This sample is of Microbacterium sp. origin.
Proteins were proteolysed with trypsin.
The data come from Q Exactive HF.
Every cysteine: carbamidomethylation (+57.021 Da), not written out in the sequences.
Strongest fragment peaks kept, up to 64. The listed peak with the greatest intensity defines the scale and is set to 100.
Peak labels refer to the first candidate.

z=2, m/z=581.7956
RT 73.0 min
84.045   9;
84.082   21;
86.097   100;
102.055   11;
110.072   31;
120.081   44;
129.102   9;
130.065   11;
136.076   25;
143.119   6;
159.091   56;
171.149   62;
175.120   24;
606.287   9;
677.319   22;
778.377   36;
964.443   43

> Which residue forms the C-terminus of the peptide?
Arginine (R).

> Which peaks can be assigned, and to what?
a2: 171.149
immonium W: 159.091
y8: 964.443
y7: 778.377
y1: 175.120
y6: 677.319
y5: 606.287

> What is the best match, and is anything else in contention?
1. VVWTAMGGWR (confidence 99%)